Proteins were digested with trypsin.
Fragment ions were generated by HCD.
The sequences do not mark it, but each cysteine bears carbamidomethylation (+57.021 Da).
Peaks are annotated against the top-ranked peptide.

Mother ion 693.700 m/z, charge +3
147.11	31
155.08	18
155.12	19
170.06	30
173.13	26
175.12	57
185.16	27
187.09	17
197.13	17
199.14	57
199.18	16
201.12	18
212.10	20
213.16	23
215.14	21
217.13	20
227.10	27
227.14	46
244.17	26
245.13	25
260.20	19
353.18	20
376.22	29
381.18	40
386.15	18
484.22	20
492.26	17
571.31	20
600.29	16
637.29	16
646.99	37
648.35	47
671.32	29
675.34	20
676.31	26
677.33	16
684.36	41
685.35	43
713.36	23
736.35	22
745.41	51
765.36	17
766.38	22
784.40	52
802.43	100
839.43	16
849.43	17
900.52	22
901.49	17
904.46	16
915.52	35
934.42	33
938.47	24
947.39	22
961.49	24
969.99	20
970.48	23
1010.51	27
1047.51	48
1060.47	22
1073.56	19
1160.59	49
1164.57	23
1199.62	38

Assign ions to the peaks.
147.11 -> y1 +K | 260.20 -> y2 +L | 648.35 -> y6 | 745.41 -> y7 +P | 802.43 -> y8 +G | 915.52 -> y9 +L | 571.31 -> y11 2+ +PE | 600.29 -> b5 | 713.36 -> b6 +L | 784.40 -> b7 +A | 938.47 -> b9 +PG | 1164.57 -> b11 +PE | 675.34 -> y14-NH3 2+ | 766.38 -> b7-H2O | 381.18 -> int. PGPE | 386.15 -> int. PCQ | 671.32 -> int. PCQTLA

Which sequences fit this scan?
LPCQTLAPGPELGPSTAELK, 99%

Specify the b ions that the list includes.
b5, b6, b7, b9 and b11.